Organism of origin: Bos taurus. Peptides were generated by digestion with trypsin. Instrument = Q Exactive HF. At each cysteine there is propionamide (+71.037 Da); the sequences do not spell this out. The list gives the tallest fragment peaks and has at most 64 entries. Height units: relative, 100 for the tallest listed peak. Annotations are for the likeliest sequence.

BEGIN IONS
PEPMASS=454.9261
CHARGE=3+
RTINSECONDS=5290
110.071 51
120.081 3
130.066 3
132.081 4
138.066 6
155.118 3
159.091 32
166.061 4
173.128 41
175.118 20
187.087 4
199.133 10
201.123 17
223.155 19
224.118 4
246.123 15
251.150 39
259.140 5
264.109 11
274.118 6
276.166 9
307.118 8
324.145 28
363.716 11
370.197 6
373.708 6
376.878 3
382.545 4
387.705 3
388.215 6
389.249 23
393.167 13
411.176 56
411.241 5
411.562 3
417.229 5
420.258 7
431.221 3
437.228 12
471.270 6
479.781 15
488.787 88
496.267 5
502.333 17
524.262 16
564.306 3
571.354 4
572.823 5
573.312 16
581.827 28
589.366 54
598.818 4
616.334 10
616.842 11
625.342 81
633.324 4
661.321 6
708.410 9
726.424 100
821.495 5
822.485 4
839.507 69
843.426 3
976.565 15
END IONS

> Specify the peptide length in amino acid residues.
It contains 11 residues.

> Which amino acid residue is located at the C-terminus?
Arginine, i.e. R.

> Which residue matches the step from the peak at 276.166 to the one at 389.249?
The two peaks differ by 113.083; this matches leucine or isoleucine (L/I), residue mass 113.084.

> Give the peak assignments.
[(175.118, "y1"), (276.166, "y2"), (389.249, "y3"), (502.333, "y4"), (589.366, "y5"), (726.424, "y6"), (363.716, "y6^2"), (839.507, "y7"), (420.258, "y7^2"), (976.565, "y8"), (488.787, "y8^2"), (581.827, "y9^2"), (625.342, "y10^2"), (417.229, "y10^3"), (201.123, "b2"), (524.262, "b4"), (387.705, "b6^2"), (431.221, "b7^2"), (259.140, "y2-17"), (571.354, "y5-18"), (708.410, "y6-18"), (821.495, "y7-18"), (822.485, "y7-17"), (479.781, "y8-18^2"), (572.823, "y9-18^2"), (573.312, "y9-17^2"), (616.334, "y10-18^2"), (843.426, "b7-18"), (173.128, "a2"), (496.267, "a4"), (223.155, "HL-28 internal"), (246.123, "SW-28 internal"), (251.150, "HL internal"), (274.118, "SW internal"), (324.145, "WH internal"), (393.167, "SWH-18 internal"), (411.176, "SWH internal"), (437.228, "WHL internal"), (110.071, "imm(H)"), (159.091, "imm(W)")]

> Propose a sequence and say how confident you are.
ISWHLHSLLTR [confident]